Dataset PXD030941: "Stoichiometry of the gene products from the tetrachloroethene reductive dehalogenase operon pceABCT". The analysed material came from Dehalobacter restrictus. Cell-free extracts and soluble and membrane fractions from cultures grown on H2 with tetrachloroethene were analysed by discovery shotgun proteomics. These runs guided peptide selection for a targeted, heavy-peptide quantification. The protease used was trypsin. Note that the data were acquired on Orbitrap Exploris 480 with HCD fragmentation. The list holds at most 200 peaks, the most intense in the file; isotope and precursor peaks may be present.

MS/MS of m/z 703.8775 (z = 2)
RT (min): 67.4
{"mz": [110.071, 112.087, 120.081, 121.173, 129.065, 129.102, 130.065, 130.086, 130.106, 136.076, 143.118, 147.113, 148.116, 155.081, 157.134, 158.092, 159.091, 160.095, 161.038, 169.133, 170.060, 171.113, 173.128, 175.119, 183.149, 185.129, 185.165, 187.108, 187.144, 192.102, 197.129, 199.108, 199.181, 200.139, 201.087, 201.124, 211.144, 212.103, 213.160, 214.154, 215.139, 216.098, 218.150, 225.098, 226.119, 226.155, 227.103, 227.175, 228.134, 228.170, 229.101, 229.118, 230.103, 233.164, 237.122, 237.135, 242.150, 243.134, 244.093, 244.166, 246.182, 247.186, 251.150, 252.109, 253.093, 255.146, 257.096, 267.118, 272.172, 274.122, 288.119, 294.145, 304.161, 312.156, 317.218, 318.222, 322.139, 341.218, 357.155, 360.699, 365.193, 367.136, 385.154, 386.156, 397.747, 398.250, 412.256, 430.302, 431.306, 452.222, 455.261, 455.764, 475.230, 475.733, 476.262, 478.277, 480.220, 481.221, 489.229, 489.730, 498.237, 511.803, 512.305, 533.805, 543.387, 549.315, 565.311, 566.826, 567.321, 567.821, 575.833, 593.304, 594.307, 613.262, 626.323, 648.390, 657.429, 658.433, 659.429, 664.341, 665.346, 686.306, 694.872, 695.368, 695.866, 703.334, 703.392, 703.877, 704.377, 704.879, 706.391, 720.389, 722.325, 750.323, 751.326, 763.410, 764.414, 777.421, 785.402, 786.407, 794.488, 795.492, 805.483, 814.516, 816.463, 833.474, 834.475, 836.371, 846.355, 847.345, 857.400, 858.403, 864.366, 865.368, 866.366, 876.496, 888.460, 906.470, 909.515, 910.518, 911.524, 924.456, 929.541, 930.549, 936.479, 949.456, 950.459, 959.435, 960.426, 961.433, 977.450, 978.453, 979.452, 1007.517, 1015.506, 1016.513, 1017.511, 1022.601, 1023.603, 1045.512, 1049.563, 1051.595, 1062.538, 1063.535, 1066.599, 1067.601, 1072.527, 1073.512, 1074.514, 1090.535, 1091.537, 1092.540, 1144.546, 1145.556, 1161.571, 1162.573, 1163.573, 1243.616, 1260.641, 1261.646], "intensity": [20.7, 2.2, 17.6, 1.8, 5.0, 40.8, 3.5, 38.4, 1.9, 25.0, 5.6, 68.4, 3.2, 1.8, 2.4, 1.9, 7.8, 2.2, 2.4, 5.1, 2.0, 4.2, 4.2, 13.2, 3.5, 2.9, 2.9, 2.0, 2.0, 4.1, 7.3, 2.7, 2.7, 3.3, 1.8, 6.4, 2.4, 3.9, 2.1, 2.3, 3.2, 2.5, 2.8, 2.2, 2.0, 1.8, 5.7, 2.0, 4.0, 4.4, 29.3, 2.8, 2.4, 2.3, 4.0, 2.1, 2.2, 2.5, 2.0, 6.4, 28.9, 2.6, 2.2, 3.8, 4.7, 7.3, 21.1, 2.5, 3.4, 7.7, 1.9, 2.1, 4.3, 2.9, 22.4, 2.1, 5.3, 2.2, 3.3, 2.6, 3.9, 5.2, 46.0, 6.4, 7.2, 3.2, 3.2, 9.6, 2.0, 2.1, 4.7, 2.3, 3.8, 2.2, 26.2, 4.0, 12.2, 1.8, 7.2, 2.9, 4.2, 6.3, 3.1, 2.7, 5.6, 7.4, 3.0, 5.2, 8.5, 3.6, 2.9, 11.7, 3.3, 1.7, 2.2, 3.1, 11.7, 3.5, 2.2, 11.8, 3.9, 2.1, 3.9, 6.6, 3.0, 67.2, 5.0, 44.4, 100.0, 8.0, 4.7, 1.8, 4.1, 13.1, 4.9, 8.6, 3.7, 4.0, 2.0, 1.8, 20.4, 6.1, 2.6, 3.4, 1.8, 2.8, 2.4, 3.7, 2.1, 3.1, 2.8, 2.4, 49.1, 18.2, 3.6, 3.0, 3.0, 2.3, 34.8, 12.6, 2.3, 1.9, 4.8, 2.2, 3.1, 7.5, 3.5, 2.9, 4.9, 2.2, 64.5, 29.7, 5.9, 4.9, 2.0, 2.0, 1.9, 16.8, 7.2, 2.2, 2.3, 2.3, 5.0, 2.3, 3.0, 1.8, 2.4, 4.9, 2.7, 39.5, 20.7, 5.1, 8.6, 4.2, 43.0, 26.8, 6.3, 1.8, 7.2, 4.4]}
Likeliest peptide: C(cam)IQ(-nh3)IDHNLLAVK
Reliability: leaning, 75%
Neutral mass: 1405.740 Da
Assignments: {"147.113": "y1", "977.450": "b8", "864.366": "b7", "385.154": "b3", "703.877": "prec²⁺", "1161.571": "b10", "129.102": "y1-H2O", "1090.535": "b9", "130.086": "y1-NH3", "909.515": "y8", "978.453": "b8+i", "246.182": "y2", "1162.573": "b10+i", "317.218": "y3", "1091.537": "b9+i", "110.071": "Imm-H", "794.488": "y7", "865.368": "b7+i", "1022.601": "y9", "750.323": "b6", "910.518": "y8+i", "480.220": "int IDHN", "657.429": "y6", "430.302": "y4", "1144.546": "b10-NH3", "567.321": "y10²⁺", "274.122": "b2", "949.456": "a8", "1023.603": "y9+i", "489.229": "b8²⁺", "1260.641": "b11", "397.747": "y7²⁺", "695.368": "prec-NH3²⁺", "201.124": "int ID-CO", "386.156": "b3+i", "1163.573": "b10+2i", "511.803": "y9²⁺", "795.492": "y7+i", "979.452": "b8+2i", "543.387": "y5", "143.118": "int AV-CO", "367.136": "int DHN", "1092.540": "b9+2i", "1062.538": "a9", "960.426": "b8-NH3", "751.326": "b6+i", "1073.512": "b9-NH3", "253.093": "int DH", "455.261": "y8²⁺", "1261.646": "b11+i", "228.170": "y2-H2O", "1145.556": "b10-NH3+i", "171.113": "int AV", "498.237": "b4", "722.325": "a6", "478.277": "int HNLL", "228.134": "int NL", "365.193": "int HNL", "694.872": "prec-H2O²⁺", "252.109": "int HN", "836.371": "a7", "567.821": "y10²⁺+i", "866.366": "b7+2i", "658.433": "y6+i", "950.459": "a8+i", "200.139": "int NL-CO", "357.155": "a3", "412.256": "int NLLA", "398.250": "y7²⁺+i", "148.116": "y1+i", "847.345": "b7-NH3", "512.305": "y9²⁺+i", "695.866": "prec-NH3²⁺+i", "959.435": "b8-H2O", "185.129": "int LA", "489.730": "b8²⁺+i", "229.118": "int ID", "1074.514": "b9-NH3+i", "199.181": "int LL-CO", "247.186": "y2+i", "157.134": "int LA-CO", "1072.527": "b9-H2O", "1063.535": "a9+i", "455.764": "y8²⁺+i", "911.524": "y8+2i", "961.433": "b8-NH3+i", "341.218": "int NLL", "225.098": "int DH-CO", "318.222": "y3+i", "846.355": "b7-H2O", "431.306": "y4+i", "227.175": "int LL", "130.106": "y1-H2O+i", "481.221": "int IDHN+i", "1243.616": "b11-NH3", "613.262": "b5"}